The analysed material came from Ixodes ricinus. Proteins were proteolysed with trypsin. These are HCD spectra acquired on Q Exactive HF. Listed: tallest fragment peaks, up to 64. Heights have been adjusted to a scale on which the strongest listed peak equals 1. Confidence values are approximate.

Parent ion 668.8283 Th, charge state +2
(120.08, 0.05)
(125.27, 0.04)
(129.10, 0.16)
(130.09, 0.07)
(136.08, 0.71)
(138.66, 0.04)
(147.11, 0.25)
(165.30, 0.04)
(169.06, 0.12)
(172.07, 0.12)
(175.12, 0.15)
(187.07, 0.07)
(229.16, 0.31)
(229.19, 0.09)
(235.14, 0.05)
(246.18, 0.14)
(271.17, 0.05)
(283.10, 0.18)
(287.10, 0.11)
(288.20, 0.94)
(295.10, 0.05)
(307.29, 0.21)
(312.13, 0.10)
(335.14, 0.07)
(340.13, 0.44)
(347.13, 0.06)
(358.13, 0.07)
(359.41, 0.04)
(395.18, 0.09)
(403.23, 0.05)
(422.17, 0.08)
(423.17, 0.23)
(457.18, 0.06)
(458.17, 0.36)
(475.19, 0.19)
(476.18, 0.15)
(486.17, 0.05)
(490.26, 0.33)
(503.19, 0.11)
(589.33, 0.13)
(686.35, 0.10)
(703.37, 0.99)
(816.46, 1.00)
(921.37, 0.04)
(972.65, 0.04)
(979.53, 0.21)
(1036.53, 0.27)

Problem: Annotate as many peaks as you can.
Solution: y1 +R (175.12), y2 +L (288.20), y3 +D (403.23), y4 +S (490.26), y5 +V (589.33), y6 +N (703.37), y7 +I (816.46), y8 +Y (979.53), y9 +G (1036.53), b2 +EG (187.07), b4 +NG (358.13), y2-NH3 (271.17), y6-NH3 (686.35), b2-H2O (169.06), b3-H2O (283.10), b4-H2O (340.13), b5-H2O (503.19), int(GN) (172.07), int(NGY) (335.14), imm. Y (136.08)

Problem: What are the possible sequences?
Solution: EGNGYINVSDLR
Certainty: 0.99

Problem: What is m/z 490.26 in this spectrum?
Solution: m/z: 490.26 | Ion: y4 | Description: the last 4 residues (SDLR), charge 1+

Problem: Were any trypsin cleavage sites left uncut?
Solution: The peptide contains none.

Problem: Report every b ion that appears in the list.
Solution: b2 and b4.